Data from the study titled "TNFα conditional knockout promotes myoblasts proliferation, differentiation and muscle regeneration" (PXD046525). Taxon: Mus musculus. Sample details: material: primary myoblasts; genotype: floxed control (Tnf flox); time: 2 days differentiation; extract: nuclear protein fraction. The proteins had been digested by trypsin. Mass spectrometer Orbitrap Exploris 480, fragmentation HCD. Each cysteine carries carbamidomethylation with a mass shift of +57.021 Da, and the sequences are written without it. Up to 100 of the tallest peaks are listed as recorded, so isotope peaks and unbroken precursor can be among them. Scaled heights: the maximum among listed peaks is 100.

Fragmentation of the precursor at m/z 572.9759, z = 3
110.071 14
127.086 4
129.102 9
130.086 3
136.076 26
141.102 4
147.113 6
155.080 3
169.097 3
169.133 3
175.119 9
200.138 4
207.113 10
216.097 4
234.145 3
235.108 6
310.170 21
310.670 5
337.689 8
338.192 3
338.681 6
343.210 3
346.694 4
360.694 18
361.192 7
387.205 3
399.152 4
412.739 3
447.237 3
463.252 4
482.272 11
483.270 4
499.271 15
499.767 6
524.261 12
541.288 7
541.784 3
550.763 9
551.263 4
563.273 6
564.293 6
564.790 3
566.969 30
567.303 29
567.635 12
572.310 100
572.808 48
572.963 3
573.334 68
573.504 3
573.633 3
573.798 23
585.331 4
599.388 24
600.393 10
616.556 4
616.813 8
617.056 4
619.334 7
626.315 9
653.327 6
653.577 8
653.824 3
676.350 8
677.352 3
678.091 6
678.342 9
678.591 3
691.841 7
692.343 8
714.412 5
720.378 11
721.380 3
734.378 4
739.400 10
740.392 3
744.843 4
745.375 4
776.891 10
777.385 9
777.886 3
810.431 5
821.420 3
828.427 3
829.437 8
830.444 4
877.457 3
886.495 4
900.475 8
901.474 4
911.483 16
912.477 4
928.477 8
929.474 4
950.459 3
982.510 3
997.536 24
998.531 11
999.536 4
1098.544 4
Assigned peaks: imm. H 110.071, y1 175.119, b5^2 310.170, b5^2 13C 310.670, b6^2 360.694, b6^2 13C 361.192, int. PADD 399.152, b4 482.272, y9^2 499.271, y10-NH3^2 541.288, b10-H2O^2 550.763, b10-H2O^2 13C 551.263, prec-H2O^3 566.969, prec-H2O^3 13C 567.303, prec-H2O^3 13C2 567.635, y5 599.388, y5 13C 600.393, b5 619.334, y6 714.412, b6 720.378, b6 13C 721.380, y7 829.437, y7 13C 830.444, y8 900.475, y8 13C 901.474, y9 997.536, y9 13C 998.531, y9 13C2 999.536
Sequence: RVPEHTPADDPTLLR (99%)
Modified residues: none
Chemical formula: C74H121N23O24
Monoisotopic mass: 1715.8955 Da
Mass error: +6.0 ppm
Matched intensity: 34%
Bond coverage: 8 of 14
From protein: Translation initiation factor eIF2B subunit delta (Eif2b4, Q61749)
Organism: Mus musculus
Likely co-fragmented peptide: YATALYSAASK/2 at m/z 573.30, with y1 147.113, y2 234.145, b2 235.108, y5 463.252, y6 626.315, y7 739.400, y8 810.431, y9 911.483